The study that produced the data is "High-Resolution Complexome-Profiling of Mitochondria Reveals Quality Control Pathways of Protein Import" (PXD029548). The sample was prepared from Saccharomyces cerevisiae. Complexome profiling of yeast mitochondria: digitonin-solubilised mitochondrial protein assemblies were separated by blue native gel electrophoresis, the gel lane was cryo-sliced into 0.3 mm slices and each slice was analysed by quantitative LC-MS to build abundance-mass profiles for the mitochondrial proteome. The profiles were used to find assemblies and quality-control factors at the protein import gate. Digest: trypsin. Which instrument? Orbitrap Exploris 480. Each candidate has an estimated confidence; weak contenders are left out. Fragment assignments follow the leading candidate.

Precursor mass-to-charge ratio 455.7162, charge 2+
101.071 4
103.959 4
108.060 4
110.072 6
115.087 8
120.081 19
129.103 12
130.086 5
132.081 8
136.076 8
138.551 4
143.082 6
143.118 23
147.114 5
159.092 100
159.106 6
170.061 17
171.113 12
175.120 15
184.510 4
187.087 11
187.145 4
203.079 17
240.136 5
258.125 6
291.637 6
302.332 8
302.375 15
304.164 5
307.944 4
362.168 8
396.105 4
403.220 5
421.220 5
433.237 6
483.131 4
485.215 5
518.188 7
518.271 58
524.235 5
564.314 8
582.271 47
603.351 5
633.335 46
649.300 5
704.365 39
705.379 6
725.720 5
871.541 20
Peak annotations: 115.09 [a2] | 136.08 [Imm-Y] | 143.08 [b2] | 159.09 [Imm-W] | 175.12 [y1] | 291.64 [y4++] | 421.22 [y3-CH4SO] | 485.22 [y3] | 518.27 [y4-CH4SO] | 582.27 [y4]
Proposed peptide: AAWPYM(ox)R [probable, 90%]
Modifications: oxidation on M6; Chemical formula: C42H59N11O10S; Mass error: +1.2 ppm; Intensity explained: 40%; Backbone bonds with an ion: 4 of 6; Protein's organism: Saccharomyces cerevisiae; Observed mass: 909.418 Da; Order taken from the database: Y5-M6